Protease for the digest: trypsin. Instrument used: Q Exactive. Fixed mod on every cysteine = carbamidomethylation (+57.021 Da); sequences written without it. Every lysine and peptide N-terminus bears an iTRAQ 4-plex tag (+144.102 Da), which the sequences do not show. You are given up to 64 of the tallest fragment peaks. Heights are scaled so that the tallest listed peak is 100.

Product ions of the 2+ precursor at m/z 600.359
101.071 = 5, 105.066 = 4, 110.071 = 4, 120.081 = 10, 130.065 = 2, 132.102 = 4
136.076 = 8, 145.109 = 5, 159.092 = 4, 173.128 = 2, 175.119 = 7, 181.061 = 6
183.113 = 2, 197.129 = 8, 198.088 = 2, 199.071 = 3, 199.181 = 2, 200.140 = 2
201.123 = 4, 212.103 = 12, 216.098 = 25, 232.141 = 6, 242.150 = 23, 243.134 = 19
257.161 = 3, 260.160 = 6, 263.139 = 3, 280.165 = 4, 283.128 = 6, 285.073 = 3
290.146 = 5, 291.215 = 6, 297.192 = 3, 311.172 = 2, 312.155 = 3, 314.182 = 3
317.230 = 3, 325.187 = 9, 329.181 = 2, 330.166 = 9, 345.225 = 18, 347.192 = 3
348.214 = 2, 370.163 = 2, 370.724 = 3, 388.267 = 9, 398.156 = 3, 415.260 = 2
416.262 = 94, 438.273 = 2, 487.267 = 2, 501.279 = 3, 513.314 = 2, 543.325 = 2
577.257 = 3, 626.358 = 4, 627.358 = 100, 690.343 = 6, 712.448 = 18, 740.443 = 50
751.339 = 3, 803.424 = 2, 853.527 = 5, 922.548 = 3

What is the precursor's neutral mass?
Multiplying (m/z − 1.00728) by 2 gives a neutral mass of 1198.703 Da.

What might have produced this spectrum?
SLAPNILSQL, near certain, 99%

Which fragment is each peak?
101.071 -> imm Q, 132.102 -> y1, 145.109 -> whole tag, 173.128 -> internal-LS-CO, 183.113 -> internal-LS-H2O, 198.088 -> internal-SQ-H2O, 201.123 -> internal-LS, 212.103 -> internal-PN, 216.098 -> internal-SQ, 232.141 -> b1, 242.150 -> y2-H2O, 243.134 -> y2-NH3, 260.160 -> y2, 317.230 -> a2, 325.187 -> internal-PNI, 329.181 -> y3-H2O, 330.166 -> y3-NH3, 345.225 -> b2, 347.192 -> y3, 388.267 -> a3, 416.262 -> b3, 438.273 -> internal-PNIL, 513.314 -> b4, 627.358 -> b5, 712.448 -> a6, 740.443 -> b6, 853.527 -> b7, 922.548 -> b8-H2O

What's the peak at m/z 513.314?
mz=513.314; ion=b4; description=the first 4 residues (SLAP), charge 1+